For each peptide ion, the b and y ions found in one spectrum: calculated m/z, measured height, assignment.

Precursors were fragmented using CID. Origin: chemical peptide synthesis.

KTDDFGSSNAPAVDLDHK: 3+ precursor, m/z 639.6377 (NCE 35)
200.1030 1 y3^2+
230.1499 1 b2
256.6450 1 y4^2+
284.1717 7 y2
304.1397 1 b5^2+
314.1585 1 y5^2+
332.6505 2 b6^2+
345.1768 2 b3
363.6927 2 y6^2+
376.1665 1 b7^2+
399.1987 3 y3
399.2112 3 y7^2+
419.6825 1 b8^2+
447.7376 49 y8^2+
460.2038 7 b4
476.7040 4 b9^2+
483.2562 8 y9^2+
512.2225 48 b10^2+
512.2827 48 y4
540.2776 1 y10^2+
560.7489 4 b11^2+
583.7936 2 y11^2+
596.2675 5 b12^2+
607.2722 5 b5
627.3097 25 y5
645.8017 1 b13^2+
655.8204 2 y13^2+
664.2937 3 b6
703.3151 4 b14^2+
726.3781 13 y6
729.3546 9 y14^2+
751.3257 6 b7
759.8572 1 b15^2+
786.8681 5 y15^2+
797.4152 12 y7
817.3707 2 b16^2+
838.3577 4 b8
844.3815 6 y16^2+
885.9001 10 b17^2+
894.4680 100 y8
894.9054 100 y17^2+
952.4007 13 b9
965.5051 4 y9
1023.4378 38 b10
1079.5480 1 y10
1120.4906 1 b11
1166.5801 1 y11
1191.5277 2 b12
1253.6121 1 y12
1290.5961 1 b13
1405.6230 1 b14
1518.7070 1 b15

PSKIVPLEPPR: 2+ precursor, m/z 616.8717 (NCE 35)
175.1190 1 y1
185.0921 1 b2
263.1734 1 b5^2+
272.1717 2 y2
306.1792 1 y5^2+
313.1870 13 b3
368.2418 1 b7^2+
369.2245 22 y3
404.2398 1 y7^2+
426.2711 23 b4
481.2895 3 b9^2+
498.2671 4 y4
524.8293 10 y9^2+
525.3395 65 b5
529.8159 2 b10^2+
568.3453 12 y10^2+
611.3511 1 y5
622.3923 1 b6
708.4039 100 y6
735.4763 4 b7
807.4723 47 y7
864.5189 23 b8
920.5564 25 y8
961.5717 2 b9
1048.6514 3 y9
1058.6245 3 b10
1135.6833 1 y10

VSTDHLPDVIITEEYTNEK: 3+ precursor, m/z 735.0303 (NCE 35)
246.1266 1 y4^2+
276.1554 6 y2
288.1554 4 b3
327.1663 1 b6^2+
390.1983 39 y3
392.1796 3 y6^2+
403.1823 2 b4
433.2061 4 b8^2+
456.7009 4 y7^2+
482.7404 11 b9^2+
491.2460 43 y4
507.2247 23 y8^2+
539.2824 67 b10^2+
540.2413 12 b5
563.7668 39 y9^2+
595.8244 58 b11^2+
620.3088 14 y10^2+
646.3483 53 b12^2+
653.3253 10 b6
654.3093 76 y5
710.8696 22 b13^2+
750.3781 3 b7
775.3909 64 b14^2+
775.8829 64 y13^2+
783.3519 71 y6
832.4249 5 y14^2+
856.9225 47 b15^2+
865.4050 18 b8
900.9543 6 y15^2+
907.4464 70 b16^2+
912.3945 67 y7
958.4678 5 y16^2+
964.4678 54 b17^2+
964.4734 54 b9
1013.4422 100 y8
1028.9891 16 b18^2+
1052.5077 3 y18^2+
1077.5575 63 b10
1126.5262 22 y9
1190.6416 23 b11
1239.6104 4 y10
1291.6892 4 b12
1338.6787 1 y11
1420.7318 1 b13
1453.7057 1 y12
1550.7584 1 y13

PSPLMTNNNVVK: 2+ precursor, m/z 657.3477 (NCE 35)
185.0921 1 b2
246.1812 2 y2
282.1448 1 b3
344.1928 1 y6^2+
345.2496 1 y3
395.2289 4 b4
459.2926 1 y4
460.2369 1 y8^2+
516.7789 1 y9^2+
526.2694 6 b5
565.3054 100 y10^2+
573.3355 2 y5
608.8214 12 y11^2+
627.3171 3 b6
687.3784 5 y6
741.3600 1 b7
788.4261 19 y7
855.4029 1 b8
919.4666 18 y8
969.4459 1 b9
1032.5507 3 y9
1068.5143 2 b10
1129.6034 17 y10
1167.5826 4 b11
1216.6354 2 y11

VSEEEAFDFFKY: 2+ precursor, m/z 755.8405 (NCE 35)
310.1761 8 y2
316.1503 2 b3
445.1929 3 b4
457.2445 17 y3
469.2263 1 y7^2+
574.2355 100 b5
598.2689 1 y9^2+
604.3130 7 y4
645.2726 4 b6
662.7902 2 y10^2+
665.3035 14 b11^2+
706.3063 3 y11^2+
719.3399 19 y5
792.3410 7 b7
866.4083 8 y6
907.3680 6 b8
937.4454 6 y7
1054.4364 6 b9
1066.4880 4 y8
1195.5306 3 y9
1201.5048 15 b10
1324.5732 3 y10
1329.5997 5 b11
1411.6052 1 y11